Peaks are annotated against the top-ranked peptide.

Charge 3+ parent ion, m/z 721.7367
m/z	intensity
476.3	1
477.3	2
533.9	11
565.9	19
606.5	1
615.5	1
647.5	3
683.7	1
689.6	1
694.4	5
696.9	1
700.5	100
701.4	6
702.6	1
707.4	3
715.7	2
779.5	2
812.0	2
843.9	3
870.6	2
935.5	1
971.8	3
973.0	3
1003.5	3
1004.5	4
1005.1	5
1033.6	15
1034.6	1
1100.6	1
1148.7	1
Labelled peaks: [(477.3, "y2"), (707.4, "y4"), (1033.6, "y6"), (1148.7, "y7"), (565.9, "b6 2+"), (647.5, "b7 2+"), (843.9, "b10 2+"), (715.7, "precursor-H2O 3+"), (1034.6, "y6 isotope")]
Candidates:
#1 [TMT6plex]-AM[Oxidation]K[TMT6plex]PIDYYTETK[TMT6plex] (prob. 98%)
PTMs: a TMT 6/10/11-plex tag on the N-terminus, oxidation on M2, a TMT 6/10/11-plex tag on K3 and a TMT 6/10/11-plex tag on K12
Calculated mass: 2162.1902 Da
Error: -0.9 ppm
Cleavages seen: 5 of 11
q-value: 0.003
Protein match: Sterol-4-alpha-carboxylate 3-dehydrogenase, decarboxylating (Nsdhl, Q9R1J0)
Species: Mus musculus
Neutral mass: 2162.188 Da
Residues whose order the peaks leave open: A1-I5, T9-E10, T11-K12

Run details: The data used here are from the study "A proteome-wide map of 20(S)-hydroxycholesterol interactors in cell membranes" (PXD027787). Organism(s): Mus musculus. The digest was prepared with trypsin. Frag. method: CID. Fragment m/z values are accurate only to about 0.5.